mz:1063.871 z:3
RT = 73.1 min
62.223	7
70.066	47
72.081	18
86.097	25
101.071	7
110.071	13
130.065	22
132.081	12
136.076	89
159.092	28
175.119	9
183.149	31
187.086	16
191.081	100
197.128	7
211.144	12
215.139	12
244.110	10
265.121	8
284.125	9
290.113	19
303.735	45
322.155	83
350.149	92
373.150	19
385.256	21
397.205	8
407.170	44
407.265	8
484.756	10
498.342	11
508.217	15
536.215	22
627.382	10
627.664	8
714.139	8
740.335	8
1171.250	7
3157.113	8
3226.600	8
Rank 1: YWGEPIPVIHWEDGTQTLVPEDELPLR - good
Modifications: none
Molecular formula: C148H217N35O44
Intensity explained: 71%
Bond coverage: 8 of 26
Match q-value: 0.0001
Protein: Leucine--tRNA ligase (leuS, A0ABN9YPF6)
Location: 426-452
Order not fixed by the main ion series: Y1-W2, P5-V19, P20-D22, P25-L26
Ions assigned:
175.119  y1
385.256  y3
498.342  y4
627.382  y5
484.756  y8 2+
350.149  b2
407.170  b3
536.215  b4
322.155  a2
508.217  a4
183.149  internal-PI-CO
197.128  internal-PV
211.144  internal-PI
215.139  internal-TL
244.110  internal-WG
284.125  internal-GEP
373.150  internal-WGE
397.205  internal-GEPI
407.265  internal-PIPV
70.066  imm P
72.081  imm V
86.097  imm L/I
101.071  imm Q
110.071  imm H
136.076  imm Y
159.092  imm W

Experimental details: The material is from Fructobacillus tropaeoli. Sample conditions: strain: CRL 2034; material: cell-free extract; medium: MRSf; time: 24 h growth; extract: size-exclusion chromatography selenium peak fraction, trypsin digest. Proteins were cut into peptides with trypsin. Instrument = Q Exactive HF; fragmentation = HCD.